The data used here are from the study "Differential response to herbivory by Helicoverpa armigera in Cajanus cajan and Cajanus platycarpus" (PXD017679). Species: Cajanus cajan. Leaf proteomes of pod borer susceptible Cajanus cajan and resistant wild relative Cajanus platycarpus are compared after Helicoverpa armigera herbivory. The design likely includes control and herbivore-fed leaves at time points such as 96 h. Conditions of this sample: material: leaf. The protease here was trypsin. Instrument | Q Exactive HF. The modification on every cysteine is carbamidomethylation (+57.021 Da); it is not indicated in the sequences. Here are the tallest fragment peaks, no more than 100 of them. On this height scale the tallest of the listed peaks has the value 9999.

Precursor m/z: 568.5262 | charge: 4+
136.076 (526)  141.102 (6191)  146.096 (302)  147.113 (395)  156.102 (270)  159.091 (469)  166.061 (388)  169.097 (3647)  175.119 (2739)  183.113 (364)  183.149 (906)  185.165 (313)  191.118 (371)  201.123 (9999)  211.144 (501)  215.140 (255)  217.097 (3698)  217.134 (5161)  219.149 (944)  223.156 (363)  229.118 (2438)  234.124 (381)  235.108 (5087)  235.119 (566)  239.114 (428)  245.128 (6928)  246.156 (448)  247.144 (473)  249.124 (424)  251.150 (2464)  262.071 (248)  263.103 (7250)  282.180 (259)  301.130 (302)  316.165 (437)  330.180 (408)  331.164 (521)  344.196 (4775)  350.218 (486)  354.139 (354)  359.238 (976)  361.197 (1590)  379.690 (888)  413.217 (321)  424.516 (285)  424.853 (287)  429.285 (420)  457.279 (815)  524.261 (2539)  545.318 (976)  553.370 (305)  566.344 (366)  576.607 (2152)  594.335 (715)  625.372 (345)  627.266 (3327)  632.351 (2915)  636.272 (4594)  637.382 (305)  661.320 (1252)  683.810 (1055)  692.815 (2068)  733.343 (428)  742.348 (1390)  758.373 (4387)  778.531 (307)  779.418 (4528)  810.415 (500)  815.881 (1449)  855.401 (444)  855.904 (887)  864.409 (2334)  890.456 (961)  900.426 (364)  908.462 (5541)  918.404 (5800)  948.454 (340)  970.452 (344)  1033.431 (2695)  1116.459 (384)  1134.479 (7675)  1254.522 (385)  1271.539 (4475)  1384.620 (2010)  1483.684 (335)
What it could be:
1) FDLPAPFVLHTDCPHYWR 0.99
Modified residues: only the fixed ones; Error: +1.1 ppm; Explained intensity: 82%; Cleavages seen: 15 of 17; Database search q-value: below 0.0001; Protein match: Aminotransferase y4uB (KK1_021684, A0A151TM08); Organism: Cajanus cajan; Neutral mass: 2270.076 Da
Peak annotations:
ion	m/z
imm(Y)	136.076
int(PA-CO)	141.102
imm(W)	159.091
int(PA)	169.097
y1	175.119
int(LP-CO)	183.149
int(DL-CO)	201.123
int(LP)	211.144
int(PF-CO)	217.134
int(FV-CO)	219.149
int(LH-CO)	223.156
int(DL)	229.118
a2	235.108
int(PH)	235.119
int(HT)	239.114
int(PF)	245.128
int(FV)	247.144
int(LH)	251.150
b2	263.103
int(LPA)	282.180
int(HY)	301.130
int(APF)	316.165
y4++	331.164
int(PFV)	344.196
int(VLH)	350.218
int(HTD)	354.139
y2	361.197
y5++	379.690
int(PAPF)	413.217
y9+++	424.516
y9+++ isotope	424.853
int(PFVL)	457.279
y3	524.261
y13+++	576.607
int(PFVLH)	594.335
int(PAPFVL)	625.372
y9-H2O++	627.266
y9++	636.272
y4	661.320
y10-H2O++	683.810
y10++	692.815
y11-H2O++	733.343
y11++	742.348
y5	758.373
y12++	815.881
y13-H2O++	855.401
y13-H2O++ isotope	855.904
y13++	864.409
y6	918.404
y15++	948.454
y7	1033.431
y8-H2O	1116.459
y8	1134.479
y9	1271.539
y10	1384.620
y11	1483.684